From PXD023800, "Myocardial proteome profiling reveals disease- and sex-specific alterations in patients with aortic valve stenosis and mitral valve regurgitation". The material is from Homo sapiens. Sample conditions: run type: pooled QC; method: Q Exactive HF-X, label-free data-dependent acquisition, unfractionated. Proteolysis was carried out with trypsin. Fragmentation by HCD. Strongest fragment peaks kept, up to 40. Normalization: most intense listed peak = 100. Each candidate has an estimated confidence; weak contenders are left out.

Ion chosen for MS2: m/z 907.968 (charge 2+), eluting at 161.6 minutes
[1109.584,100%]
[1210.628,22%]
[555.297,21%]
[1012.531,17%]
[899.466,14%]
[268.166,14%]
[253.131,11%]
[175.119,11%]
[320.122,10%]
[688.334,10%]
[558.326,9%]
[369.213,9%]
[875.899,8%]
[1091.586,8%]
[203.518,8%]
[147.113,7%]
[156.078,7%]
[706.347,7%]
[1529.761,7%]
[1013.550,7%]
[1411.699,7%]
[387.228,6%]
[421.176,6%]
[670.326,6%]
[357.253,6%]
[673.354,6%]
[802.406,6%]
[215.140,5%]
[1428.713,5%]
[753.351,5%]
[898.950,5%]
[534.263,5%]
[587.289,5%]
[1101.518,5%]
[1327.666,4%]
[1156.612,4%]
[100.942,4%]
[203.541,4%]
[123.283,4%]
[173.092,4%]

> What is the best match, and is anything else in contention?
ATLTW[+31.9898]TPPLEDGGSPIK
Match confidence: very likely
Alternative assignments: none found

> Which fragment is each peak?
1109.584 [y11], 1210.628 [y12], 555.297 [y11++], 1012.531 [y10], 899.466 [parent-NH3++], 268.166 [b3-H2O], 688.334 [b6-H2O], 558.326 [y6], 369.213 [b4-H2O], 1091.586 [y11-H2O], 147.113 [y1], 706.347 [b6], 1529.761 [y14], 1013.550 [b9], 1411.699 [y13-NH3], 387.228 [b4], 421.176 [int. TW[+31.9898]T], 357.253 [y3], 673.354 [y7], 802.406 [y8], 215.140 [int. TL], 1428.713 [y13], 898.950 [parent-H2O++], 587.289 [b5-H2O], 173.092 [b2]

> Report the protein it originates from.
Titin (TTN, Q8WZ42), residues 21416 to 21432.